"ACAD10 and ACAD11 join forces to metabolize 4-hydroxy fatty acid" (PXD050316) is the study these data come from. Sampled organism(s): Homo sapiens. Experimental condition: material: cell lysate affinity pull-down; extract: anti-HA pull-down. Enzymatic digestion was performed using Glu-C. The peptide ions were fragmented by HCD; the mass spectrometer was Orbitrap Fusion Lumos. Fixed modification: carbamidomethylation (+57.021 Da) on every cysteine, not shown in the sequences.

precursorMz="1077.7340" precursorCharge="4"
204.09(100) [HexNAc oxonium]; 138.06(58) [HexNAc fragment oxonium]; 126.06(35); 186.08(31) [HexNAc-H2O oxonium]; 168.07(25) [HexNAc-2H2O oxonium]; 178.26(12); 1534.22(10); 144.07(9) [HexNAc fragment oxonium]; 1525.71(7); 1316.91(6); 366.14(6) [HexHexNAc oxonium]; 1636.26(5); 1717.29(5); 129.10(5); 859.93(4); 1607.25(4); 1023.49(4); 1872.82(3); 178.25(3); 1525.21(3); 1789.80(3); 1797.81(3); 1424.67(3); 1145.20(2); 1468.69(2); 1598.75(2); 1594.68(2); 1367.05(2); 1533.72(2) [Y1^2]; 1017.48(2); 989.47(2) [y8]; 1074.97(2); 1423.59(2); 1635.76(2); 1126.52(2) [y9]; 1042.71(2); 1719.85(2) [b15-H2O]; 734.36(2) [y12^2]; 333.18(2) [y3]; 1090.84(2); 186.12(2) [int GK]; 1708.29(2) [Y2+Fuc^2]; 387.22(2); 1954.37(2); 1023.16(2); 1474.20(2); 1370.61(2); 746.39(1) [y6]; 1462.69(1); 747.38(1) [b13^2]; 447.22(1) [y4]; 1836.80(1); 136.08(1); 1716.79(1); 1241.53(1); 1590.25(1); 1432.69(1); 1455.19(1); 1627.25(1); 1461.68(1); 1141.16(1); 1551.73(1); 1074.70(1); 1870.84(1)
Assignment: QFNSTFRSVSELPIMHQDWLNGKE plus an N-glycan near 1445 Da; its composition is open
Confidence in the match: 0.90
Alternative assignments: none